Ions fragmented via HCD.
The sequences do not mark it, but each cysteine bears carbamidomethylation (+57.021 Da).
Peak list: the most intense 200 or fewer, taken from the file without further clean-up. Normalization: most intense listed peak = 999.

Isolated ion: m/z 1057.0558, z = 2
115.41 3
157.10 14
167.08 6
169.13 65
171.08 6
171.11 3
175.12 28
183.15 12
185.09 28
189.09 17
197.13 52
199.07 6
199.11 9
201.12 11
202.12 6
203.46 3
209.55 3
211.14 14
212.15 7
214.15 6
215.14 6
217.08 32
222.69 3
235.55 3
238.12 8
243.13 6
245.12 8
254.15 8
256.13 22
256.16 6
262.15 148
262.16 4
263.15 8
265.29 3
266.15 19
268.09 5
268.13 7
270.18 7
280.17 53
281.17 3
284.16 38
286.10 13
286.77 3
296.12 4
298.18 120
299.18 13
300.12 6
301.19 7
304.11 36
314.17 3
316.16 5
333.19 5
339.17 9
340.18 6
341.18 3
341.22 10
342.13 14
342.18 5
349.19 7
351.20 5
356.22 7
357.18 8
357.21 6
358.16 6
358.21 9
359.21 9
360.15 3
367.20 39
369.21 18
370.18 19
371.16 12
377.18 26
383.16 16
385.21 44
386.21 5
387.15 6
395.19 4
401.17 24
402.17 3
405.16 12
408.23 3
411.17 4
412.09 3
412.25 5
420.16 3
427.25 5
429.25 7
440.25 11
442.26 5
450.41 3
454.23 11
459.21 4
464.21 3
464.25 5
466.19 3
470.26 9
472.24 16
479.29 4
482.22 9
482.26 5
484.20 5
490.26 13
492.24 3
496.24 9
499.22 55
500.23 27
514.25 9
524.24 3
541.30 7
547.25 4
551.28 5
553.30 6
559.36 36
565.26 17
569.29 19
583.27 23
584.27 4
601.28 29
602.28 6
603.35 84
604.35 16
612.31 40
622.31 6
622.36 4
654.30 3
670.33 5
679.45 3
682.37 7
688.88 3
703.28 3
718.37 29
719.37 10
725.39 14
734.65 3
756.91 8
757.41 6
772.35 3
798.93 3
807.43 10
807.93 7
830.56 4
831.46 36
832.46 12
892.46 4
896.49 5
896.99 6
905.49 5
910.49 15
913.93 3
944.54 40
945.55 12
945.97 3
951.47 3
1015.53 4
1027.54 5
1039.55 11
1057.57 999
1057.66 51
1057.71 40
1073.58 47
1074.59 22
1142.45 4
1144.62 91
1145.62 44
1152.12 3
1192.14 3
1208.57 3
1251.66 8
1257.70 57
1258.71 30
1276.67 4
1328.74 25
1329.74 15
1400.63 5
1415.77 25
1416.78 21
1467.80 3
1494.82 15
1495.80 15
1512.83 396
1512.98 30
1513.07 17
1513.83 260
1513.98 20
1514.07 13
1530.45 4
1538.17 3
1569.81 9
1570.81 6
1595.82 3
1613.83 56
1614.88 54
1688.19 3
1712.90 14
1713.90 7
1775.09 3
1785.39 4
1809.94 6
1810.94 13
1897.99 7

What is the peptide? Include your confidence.
SESPVTPSALAELLDLLDSR [very strong]

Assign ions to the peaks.
175.12 → y1
262.15 → y2
377.18 → y3
490.26 → y4
603.35 → y5
718.37 → y6
831.46 → y7
944.54 → y8
1073.58 → y9
1144.62 → y10
1257.70 → y11
1328.74 → y12
1415.77 → y13
1512.83 → y14
756.91 → y14^2
807.43 → y15^2
217.08 → b2
304.11 → b3
401.17 → b4
500.23 → b5
601.28 → b6
245.12 → y2-17
360.15 → y3-17
1494.82 → y14-18
1495.80 → y14-17
798.93 → y15-17^2
896.49 → y17-18^2
896.99 → y17-17^2
199.07 → b2-18
286.10 → b3-18
383.16 → b4-18
482.22 → b5-18
583.27 → b6-18
951.47 → b10-18
189.09 → a2
472.24 → a5
157.10 → int SP-28
167.08 → int SP-18
169.13 → int PV-28
171.11 → int TP-28
185.09 → int SP
197.13 → int PV
199.11 → int TP
201.12 → int VT
215.14 → int EL-28
238.12 → int PSA-18
243.13 → int EL
256.13 → int PSA
256.16 → int ALA
266.15 → int SPV-18
280.17 → int PVT-18
284.16 → int SPV
298.18 → int PVT
314.17 → int LAE
356.22 → int ELL
357.18 → int TPSA
369.21 → int PSAL
385.21 → int SPVT
427.25 → int LAEL
440.25 → int PSALA
482.26 → int PVTPS
553.30 → int PVTPSA
569.29 → int PSALAE
263.15 → y2 isotope
281.17 → int PVT-18 isotope
299.18 → int PVT isotope
386.21 → int SPVT isotope
402.17 → b4 isotope
584.27 → b6-18 isotope
602.28 → b6 isotope
604.35 → y5 isotope
719.37 → y6 isotope
757.41 → y14^2 isotope
807.93 → y15^2 isotope
832.46 → y7 isotope
945.55 → y8 isotope
1074.59 → y9 isotope
1145.62 → y10 isotope
1258.71 → y11 isotope
1329.74 → y12 isotope
1416.78 → y13 isotope
1513.83 → y14 isotope

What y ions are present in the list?
y1, y2, y3, y4, y5, y6, y7, y8, y9, y10, y11, y12, y13, y14 and y15.

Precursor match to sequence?
The error is +1.0 ppm, given a calculated m/z of 1057.0548.

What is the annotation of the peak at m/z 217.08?
The peak at m/z 217.08 is assigned to b2, which represents the first 2 residues (SE), charge 1+.